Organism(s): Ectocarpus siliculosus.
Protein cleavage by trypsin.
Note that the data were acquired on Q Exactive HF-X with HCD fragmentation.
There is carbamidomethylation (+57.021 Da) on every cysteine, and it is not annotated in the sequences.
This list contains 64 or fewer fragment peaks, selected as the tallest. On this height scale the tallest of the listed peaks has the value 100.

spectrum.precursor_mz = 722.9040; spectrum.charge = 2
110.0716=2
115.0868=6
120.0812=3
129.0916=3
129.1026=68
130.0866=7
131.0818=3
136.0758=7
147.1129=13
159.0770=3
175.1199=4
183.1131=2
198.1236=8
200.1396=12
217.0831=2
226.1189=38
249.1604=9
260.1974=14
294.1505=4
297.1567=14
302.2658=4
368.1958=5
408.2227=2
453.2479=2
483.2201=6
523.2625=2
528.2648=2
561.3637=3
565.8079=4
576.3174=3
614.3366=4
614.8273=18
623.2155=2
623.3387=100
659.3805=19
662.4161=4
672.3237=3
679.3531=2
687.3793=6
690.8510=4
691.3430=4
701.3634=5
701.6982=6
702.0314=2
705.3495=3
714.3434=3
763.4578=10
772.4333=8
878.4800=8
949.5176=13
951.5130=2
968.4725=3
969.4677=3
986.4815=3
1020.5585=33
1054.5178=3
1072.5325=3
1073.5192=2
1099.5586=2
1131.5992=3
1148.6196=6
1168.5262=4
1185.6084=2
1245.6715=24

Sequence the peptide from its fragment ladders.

From precursor m/z 722.9040 and charge 2+, the neutral mass comes to 1443.793 Da.

The y series goes from the C-terminus, and its starting value is water plus a proton (19.018):
y1 147.1129: +128.0951 = K
y2 260.1974: +113.0845 = L/I
y 561.3637: +301.1663 = an open gap
y 662.4161: +101.0524 = T
y 763.4578: +101.0417 = T
y 878.4800: +115.0222 = D
y 949.5176: +71.0376 = A
y 1020.5585: +71.0409 = A
y 1148.6196: +128.0611 = Q
y 1245.6715: +97.0519 = P
What remains between the final y ion and the whole peptide (MH+)? 199.13 = possibly A + K (order not shown)

The b ladder begins at 1.007 (a proton) and is read from the N-terminus:
b2 200.1396: +199.1323 = possibly A + K (order not shown)
b 1072.5325: +872.3929 = an open gap
b 1185.6084: +113.0759 = L/I
Last b ion to MH+ minus water: 241.18 = possibly K + L/I (order not shown)

From b 1072.5325, y 561.3637 and the neutral mass: 188.09 = possibly S + T (order not shown)

Result: [199.1323]PQAADTT[188.09]LLK, incomplete where a mass is shown. I and L are not distinguished.

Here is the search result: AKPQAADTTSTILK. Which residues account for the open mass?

199.1323: AK, 199.132 by calculation
188.09: ST, 188.080 by calculation
Whole peptide: calculated 1443.793 Da, measured 1443.793.

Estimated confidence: 99%
Labelled peaks:
y1 147.1129
y2 260.1974
y5 561.3637
y6 662.4161
y7 763.4578
y8 878.4800
y9 949.5176
y10 1020.5585
y11 1148.6196
y12 1245.6715
y12++ 623.3387
y13++ 687.3793
b2 200.1396
b11 1072.5325
b12 1185.6084
y1-H2O 129.1026
y1-NH3 130.0866
y11-NH3 1131.5992
y11-H2O++ 565.8079
y12-H2O++ 614.3366
y12-NH3++ 614.8273
b2-NH3 183.1131
b4-NH3 408.2227
b11-H2O 1054.5178
int. PQ-CO 198.1236
int. DT 217.0831
int. PQ 226.1189
int. PQA 297.1567
int. PQAA 368.1958
int. PQAAD 483.2201